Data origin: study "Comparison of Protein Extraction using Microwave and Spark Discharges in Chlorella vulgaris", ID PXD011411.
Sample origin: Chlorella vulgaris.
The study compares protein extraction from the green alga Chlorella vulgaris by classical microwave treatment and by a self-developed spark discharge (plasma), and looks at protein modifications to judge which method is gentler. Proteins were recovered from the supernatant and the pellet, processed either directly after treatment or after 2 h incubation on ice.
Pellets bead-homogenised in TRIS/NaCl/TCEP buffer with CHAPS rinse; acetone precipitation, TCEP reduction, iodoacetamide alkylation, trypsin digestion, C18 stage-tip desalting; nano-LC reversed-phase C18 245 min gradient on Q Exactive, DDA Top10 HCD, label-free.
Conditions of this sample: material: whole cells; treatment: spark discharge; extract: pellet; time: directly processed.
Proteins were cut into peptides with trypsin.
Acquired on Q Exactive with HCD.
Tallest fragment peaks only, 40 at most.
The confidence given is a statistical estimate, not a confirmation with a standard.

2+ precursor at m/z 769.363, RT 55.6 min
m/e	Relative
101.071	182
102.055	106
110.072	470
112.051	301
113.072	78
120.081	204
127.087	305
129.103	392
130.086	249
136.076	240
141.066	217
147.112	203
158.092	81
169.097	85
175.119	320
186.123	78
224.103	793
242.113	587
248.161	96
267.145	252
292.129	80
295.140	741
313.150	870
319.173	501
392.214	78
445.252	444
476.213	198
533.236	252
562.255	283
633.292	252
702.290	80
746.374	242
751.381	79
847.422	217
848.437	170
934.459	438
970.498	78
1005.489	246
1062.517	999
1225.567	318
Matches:
  (+26)-GGTAYGASTLAGADGSR: strong, 90%
PTMs: an acetaldehyde adduct on the N-terminus
Bonds covered: 12 of 16
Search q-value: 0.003
Organism: Chlorella vulgaris
Fragment assignments: 175.12 y1, 319.17 y3, 562.26 y6, 633.29 y7, 746.37 y8, 847.42 y9, 934.46 y10, 1005.49 y11, 1062.52 y12, 1225.57 y13, 141.07 b2, 242.11 b3, 313.15 b4, 476.21 b5, 533.24 b6, 158.09 y1-NH3, 224.10 b3-H2O, 295.14 b4-H2O, 113.07 a2, 292.13 int. AYG, 136.08 Imm-Y